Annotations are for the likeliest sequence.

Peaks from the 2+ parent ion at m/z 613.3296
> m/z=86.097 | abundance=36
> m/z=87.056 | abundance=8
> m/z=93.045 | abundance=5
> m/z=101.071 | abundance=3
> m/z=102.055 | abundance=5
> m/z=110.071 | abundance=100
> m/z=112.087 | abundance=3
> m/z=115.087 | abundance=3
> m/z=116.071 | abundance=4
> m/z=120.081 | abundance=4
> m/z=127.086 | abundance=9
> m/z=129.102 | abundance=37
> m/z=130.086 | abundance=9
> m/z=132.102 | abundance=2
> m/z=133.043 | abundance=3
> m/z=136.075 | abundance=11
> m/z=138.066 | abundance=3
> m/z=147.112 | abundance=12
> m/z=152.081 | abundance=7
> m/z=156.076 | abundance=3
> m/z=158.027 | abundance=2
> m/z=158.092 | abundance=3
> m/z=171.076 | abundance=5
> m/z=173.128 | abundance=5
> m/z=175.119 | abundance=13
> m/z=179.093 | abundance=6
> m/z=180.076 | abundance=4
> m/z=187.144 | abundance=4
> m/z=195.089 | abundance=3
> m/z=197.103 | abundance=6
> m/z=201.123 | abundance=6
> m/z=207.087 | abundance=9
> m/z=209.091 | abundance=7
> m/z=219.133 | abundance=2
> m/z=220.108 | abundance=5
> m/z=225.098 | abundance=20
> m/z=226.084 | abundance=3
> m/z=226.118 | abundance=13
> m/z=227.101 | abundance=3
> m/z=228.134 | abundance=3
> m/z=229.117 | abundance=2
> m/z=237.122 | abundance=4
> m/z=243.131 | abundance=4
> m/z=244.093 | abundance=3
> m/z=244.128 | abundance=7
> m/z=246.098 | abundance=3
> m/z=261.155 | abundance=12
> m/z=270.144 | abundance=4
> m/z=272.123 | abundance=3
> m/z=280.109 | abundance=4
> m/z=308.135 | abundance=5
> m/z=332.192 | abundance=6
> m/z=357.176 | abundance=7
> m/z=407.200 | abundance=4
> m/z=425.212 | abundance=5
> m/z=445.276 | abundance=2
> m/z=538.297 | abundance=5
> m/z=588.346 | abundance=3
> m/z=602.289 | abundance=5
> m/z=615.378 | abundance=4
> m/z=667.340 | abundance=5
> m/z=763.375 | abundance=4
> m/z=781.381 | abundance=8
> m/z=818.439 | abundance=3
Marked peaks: 110.071 -> Imm-H, 129.102 -> y(1)-H2O, 86.097 -> Imm-L/I, 225.098 -> b(2), 147.112 -> y(1), 261.155 -> y(2), 207.087 -> b(2)-H2O, 130.086 -> y(1)-NH3, 781.381 -> b(7), 87.056 -> Imm-N, 357.176 -> LEN internal, 244.128 -> y(2)-NH3, 332.192 -> y(3), 197.103 -> a(2), 201.123 -> TV internal, 102.055 -> Imm-E, 173.128 -> TV-CO internal, 425.212 -> b(4), 667.340 -> b(6), 308.135 -> b(3)-H2O, 538.297 -> b(5), 243.131 -> LE internal, 407.200 -> b(4)-H2O, 763.375 -> b(7)-H2O, 228.134 -> NL internal, 244.093 -> EN internal, 226.084 -> EN-H2O internal, 445.276 -> y(4)
Peptide: HSTVLENLANK
Match confidence: 0.99
Next best: nothing close
Mods: none
Chemical formula: C52H88N16O18
Calculated monoisotopic mass: 1224.6463 Da
Mass error: -1.3 ppm
Backbone bonds with an ion: 8 of 10
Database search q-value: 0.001
Source protein: Serotransferrin (LOC102544452, A0ABM5CQ71)

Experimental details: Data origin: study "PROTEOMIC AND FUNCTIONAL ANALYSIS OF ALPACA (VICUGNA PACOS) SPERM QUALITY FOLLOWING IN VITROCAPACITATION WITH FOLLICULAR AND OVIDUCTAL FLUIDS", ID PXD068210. The sample comes from Vicugna pacos. Experimental condition: material: follicular fluid; time: preovulatory (7-9 mm follicles). The enzyme used for digestion was trypsin. Instrument: Q Exactive, HCD.